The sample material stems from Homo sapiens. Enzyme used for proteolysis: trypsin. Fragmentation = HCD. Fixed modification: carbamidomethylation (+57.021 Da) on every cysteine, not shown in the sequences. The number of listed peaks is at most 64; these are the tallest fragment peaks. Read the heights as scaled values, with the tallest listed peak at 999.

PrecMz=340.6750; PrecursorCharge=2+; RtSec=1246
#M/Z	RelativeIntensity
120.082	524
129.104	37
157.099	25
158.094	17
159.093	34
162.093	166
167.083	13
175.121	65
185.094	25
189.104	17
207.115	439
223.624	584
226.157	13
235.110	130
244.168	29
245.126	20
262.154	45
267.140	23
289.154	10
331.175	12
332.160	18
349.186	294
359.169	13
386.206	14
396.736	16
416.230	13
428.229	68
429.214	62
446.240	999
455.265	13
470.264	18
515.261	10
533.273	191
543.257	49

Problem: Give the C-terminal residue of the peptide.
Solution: It is arginine (R).

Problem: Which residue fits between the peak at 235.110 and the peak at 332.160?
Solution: It works out to 97.050, which fits proline (P) (residue mass 97.053).

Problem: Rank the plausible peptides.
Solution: FSPSSR
Probability correct: 99%

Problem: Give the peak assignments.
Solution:
y4+ 446.240
y4++ 223.624
imm. F 120.082
a2+ 207.115
y3+ 349.186
y5+ 533.273
b2+ 235.110
y4-H2O+ 428.229
y1+ 175.121
y4-NH3+ 429.214
y2+ 262.154
internal SP-CO 157.099
internal SP 185.094
y5++ 267.140
y2-NH3+ 245.126
b3+ 332.160
y1-NH3+ 158.094
internal SP-H2O 167.083
y3-H2O+ 331.175
y5-H2O+ 515.261

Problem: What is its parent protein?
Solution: E3 ubiquitin-protein ligase COP1 (COP1, Q8NHY2), residues 563 to 568.

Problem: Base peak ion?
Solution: m/z 446.240 represents y4+, namely the last 4 residues (PSSR), charge 1+.